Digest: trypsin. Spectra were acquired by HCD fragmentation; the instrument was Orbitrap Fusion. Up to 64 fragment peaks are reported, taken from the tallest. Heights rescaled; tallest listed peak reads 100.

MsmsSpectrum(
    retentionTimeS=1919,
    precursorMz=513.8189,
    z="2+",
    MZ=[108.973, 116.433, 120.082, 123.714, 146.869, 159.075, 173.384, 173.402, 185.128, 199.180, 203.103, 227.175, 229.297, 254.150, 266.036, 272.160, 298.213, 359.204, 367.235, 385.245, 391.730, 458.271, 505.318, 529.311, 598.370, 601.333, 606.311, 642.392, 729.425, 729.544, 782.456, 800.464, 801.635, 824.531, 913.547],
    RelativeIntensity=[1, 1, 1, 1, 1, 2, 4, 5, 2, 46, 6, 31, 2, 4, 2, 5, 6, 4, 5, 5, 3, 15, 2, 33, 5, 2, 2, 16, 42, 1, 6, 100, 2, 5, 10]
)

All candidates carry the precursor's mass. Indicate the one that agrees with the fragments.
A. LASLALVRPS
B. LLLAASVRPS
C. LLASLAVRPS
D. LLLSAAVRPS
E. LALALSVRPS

(C)
In terms of matched b and y ions, the counts are 9 for A, 7 for B, 12 for C, 8 for D and 8 for E.

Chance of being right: 0.99
Peak identities: y8 at 800.46, a2 at 199.18, y7 at 729.43, y5 at 529.31, b2 at 227.18, y6 at 642.39, y4 at 458.27, y9 at 913.55, y2 at 203.10, y8-H2O at 782.46, b3 at 298.21, b4-H2O at 367.24, b4 at 385.25, b8 at 824.53, internal-LAS at 272.16, internal-LAS-H2O at 254.15, y3 at 359.20, y8-H2O^2 at 391.73, internal-LA at 185.13, internal-AS at 159.08